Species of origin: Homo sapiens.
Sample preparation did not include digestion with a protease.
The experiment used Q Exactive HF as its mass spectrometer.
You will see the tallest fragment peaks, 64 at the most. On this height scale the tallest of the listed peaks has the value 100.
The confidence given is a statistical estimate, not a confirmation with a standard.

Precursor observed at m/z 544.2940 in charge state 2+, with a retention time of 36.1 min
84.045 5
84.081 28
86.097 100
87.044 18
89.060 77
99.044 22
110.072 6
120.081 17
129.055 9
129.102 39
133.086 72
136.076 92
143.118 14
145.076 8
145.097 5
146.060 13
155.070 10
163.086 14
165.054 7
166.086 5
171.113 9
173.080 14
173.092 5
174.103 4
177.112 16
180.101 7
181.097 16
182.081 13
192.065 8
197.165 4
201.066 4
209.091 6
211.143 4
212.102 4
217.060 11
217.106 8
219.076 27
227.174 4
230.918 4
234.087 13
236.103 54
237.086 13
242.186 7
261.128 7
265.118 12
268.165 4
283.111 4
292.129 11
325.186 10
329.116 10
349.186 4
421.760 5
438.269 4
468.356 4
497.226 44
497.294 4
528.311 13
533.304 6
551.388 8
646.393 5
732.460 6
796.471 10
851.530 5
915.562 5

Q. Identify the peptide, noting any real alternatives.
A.
- YQKLILM[Oxidation]Y, 0.90

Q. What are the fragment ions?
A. {"y1": 182.081, "y2": 329.116, "y6": 796.471, "b2": 292.129, "b4": 533.304, "b5": 646.393, "y2-CH4SO": 265.118, "y6-CH4SO": 732.460, "internal KLIL": 468.356, "immonium Q-NH3": 84.045, "immonium K-NH3": 84.081, "immonium L/I": 86.097, "immonium Y": 136.076}

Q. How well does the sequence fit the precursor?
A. Error -4.5 ppm vs. calculated m/z 544.2965.

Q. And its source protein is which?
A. DnaJ homolog subfamily C member 24 (DNAJC24, Q6P3W2), residues 31 to 38.